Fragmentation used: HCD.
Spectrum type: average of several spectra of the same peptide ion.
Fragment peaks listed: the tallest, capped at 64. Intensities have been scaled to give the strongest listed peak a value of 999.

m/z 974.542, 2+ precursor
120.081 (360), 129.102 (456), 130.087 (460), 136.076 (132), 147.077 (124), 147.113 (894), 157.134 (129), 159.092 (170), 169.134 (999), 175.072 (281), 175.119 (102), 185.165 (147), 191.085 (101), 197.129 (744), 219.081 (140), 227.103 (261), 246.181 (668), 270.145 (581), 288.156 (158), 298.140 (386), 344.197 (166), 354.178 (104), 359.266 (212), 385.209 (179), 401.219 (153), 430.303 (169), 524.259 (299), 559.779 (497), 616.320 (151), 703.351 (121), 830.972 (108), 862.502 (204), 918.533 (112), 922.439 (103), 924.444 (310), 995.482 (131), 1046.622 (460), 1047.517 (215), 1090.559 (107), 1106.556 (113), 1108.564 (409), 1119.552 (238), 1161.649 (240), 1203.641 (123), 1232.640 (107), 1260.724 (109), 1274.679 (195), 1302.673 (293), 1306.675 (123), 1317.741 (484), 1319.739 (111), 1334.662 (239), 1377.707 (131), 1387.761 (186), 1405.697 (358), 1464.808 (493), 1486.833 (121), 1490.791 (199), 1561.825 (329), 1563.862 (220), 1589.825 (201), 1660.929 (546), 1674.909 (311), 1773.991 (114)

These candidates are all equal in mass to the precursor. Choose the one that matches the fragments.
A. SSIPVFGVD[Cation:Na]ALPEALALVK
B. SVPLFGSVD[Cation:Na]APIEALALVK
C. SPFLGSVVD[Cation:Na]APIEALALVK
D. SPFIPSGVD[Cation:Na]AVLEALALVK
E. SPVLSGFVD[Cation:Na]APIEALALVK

A fits best. Matched b and y ion counts: 19 for A, 11 for B, 11 for C, 9 for D and 12 for E.

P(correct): 0.99
Assigned peaks:
120.081  imm(F)
129.102  y1-H2O
130.087  y1-NH3
147.077  a2
147.113  y1
169.134  int. PV-CO
175.072  b2
197.129  int. PV
227.103  int. PE
246.181  y2
270.145  b3-H2O
288.156  b3
298.140  int. PEA
344.197  int. PVF
359.266  y3
385.209  b4
401.219  int. PVFG
430.303  y4
830.972  y16(2+)
924.444  b9
995.482  b10
1090.559  b11-H2O
1108.564  b11
1161.649  y11
1260.724  y12
1306.675  a13
1317.741  y13
1334.662  b13
1377.707  a14
1405.697  b14
1464.808  y14
1561.825  a16
1589.825  b16
1660.929  y16